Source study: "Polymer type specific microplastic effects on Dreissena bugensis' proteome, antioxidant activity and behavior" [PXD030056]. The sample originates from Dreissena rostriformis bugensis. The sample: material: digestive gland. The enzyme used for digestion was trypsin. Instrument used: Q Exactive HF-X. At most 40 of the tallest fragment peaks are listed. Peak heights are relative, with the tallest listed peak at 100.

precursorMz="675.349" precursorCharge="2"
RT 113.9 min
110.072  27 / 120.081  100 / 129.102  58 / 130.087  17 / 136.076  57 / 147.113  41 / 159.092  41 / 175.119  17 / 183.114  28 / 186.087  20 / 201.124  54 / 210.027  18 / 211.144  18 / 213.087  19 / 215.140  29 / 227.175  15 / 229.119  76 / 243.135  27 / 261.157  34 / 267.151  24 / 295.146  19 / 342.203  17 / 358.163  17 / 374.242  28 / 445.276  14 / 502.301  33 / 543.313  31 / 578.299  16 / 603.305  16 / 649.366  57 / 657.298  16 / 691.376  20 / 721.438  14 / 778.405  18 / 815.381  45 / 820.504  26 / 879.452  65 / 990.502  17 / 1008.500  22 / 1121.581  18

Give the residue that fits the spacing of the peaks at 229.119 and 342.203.
The spacing of 113.084 matches leucine or isoleucine (L/I), whose residue mass is 113.084.

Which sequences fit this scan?
#1 LDLETEFGALNK, probability 0.99

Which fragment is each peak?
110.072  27 n/a / 120.081  100 immonium F / 129.102  58 y1-H2O / 130.087  17 y1-NH3 / 136.076  57 n/a / 147.113  41 y1 / 159.092  41 n/a / 175.119  17 n/a / 183.114  28 n/a / 186.087  20 n/a / 201.124  54 a2 / 210.027  18 n/a / 211.144  18 n/a / 213.087  19 n/a / 215.140  29 LE-CO internal / 227.175  15 n/a / 229.119  76 b2 / 243.135  27 LE internal / 261.157  34 y2 / 267.151  24 n/a / 295.146  19 n/a / 342.203  17 b3 / 358.163  17 DLE internal / 374.242  28 y3 / 445.276  14 y4 / 502.301  33 y5 / 543.313  31 n/a / 578.299  16 n/a / 603.305  16 n/a / 649.366  57 y6 / 657.298  16 n/a / 691.376  20 n/a / 721.438  14 n/a / 778.405  18 y7 / 815.381  45 n/a / 820.504  26 n/a / 879.452  65 y8 / 990.502  17 y9-H2O / 1008.500  22 y9 / 1121.581  18 y10

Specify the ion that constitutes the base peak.
m/z 120.081 is due to immonium F, that is, the immonium ion of phenylalanine.